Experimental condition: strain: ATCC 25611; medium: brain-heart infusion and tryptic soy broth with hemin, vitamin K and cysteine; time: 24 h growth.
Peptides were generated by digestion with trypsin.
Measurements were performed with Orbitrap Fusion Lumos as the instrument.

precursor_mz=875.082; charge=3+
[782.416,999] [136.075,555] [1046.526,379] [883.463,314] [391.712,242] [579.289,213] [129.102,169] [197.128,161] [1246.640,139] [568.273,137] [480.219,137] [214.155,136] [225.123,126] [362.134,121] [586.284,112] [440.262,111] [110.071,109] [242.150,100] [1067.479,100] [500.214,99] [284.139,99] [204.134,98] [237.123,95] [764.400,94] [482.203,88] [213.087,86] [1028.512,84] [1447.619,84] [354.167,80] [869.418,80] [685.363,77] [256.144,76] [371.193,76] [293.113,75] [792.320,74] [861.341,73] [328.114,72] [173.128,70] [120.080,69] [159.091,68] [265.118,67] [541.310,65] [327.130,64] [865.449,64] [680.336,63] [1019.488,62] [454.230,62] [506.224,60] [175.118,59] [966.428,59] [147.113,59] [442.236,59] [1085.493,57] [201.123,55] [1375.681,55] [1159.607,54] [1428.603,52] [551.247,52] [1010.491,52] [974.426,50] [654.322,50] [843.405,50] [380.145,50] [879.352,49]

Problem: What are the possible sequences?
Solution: QLETNPWDTYESIYTPGSTHVGK
Assignment confidence: 99%

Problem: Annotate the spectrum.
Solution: imm. H (110.071), y1-H2O+ (129.102), imm. Y (136.075), y1+ (147.113), imm. W (159.091), int(SI-CO) (173.128), int(SI) (201.123), y2+ (204.134), a2+ (214.155), b2-NH3+ (225.123), int(TY-CO) (237.123), b2+ (242.150), int(PW-CO) (256.144), int(TY) (265.118), int(PW) (284.139), int(YE) (293.113), b3-NH3+ (354.167), int(DTY-H2O) (362.134), b3+ (371.193), int(DTY) (380.145), y8++ (391.712), y4+ (440.262), y9++ (442.236), b4-H2O+ (454.230), int(PGSTH) (480.219), int(PWDT) (500.214), y5+ (541.310), b5-H2O+ (568.273), int(PGSTHV) (579.289), b5+ (586.284), y7+ (685.363), y8-H2O+ (764.400), y8+ (782.416), int(PWDTYE) (792.320), y9-H2O+ (865.449), b7+ (869.418), y9+ (883.463), b8-H2O+ (966.428), y18++ (1019.488), y10-H2O+ (1028.512), y10+ (1046.526), b9-H2O+ (1067.479), b9+ (1085.493), y11+ (1159.607), y12+ (1246.640), y13+ (1375.681)

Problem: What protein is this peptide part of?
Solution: Small ribosomal subunit protein bS1 (hbp, Q8VUE2), residues 456 to 478; it is shared, with other genes numbering 3.